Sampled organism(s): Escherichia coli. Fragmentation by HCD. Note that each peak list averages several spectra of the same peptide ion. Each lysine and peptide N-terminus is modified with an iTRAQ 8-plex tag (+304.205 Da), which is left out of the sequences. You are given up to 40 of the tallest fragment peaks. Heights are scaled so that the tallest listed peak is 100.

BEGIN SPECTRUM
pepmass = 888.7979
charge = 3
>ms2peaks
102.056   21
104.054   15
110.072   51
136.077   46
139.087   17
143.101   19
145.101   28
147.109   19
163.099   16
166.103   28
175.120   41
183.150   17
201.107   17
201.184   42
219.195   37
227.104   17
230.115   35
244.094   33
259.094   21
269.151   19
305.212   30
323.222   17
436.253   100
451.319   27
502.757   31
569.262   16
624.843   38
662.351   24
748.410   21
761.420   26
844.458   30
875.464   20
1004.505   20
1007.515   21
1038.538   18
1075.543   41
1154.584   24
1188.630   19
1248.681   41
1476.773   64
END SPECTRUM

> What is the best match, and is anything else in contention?
MPEVNEAIPMPLGHGALEIGER (secure)

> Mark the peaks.
ion	m/z
imm(E)	102.056
imm(M)	104.054
imm(H)	110.072
y1	175.120
internal-PE	227.104
internal-NE	244.094
cleaved tag	305.212
b1	436.253
internal-PEVNE	569.262
y12++	624.843
b3	662.351
b4	761.420
y8	844.458
b5	875.464
b6	1004.505
y10	1038.538
b7	1075.543
b8	1188.630
y12	1248.681
y14	1476.773

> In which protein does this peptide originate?
Lipopolysaccharide heptosyltransferase 2 (waaF, P37692), residues 48 to 69.

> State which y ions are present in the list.
y1, y8, y10, y12 and y14.

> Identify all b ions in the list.
b1, b3, b4, b5, b6, b7 and b8.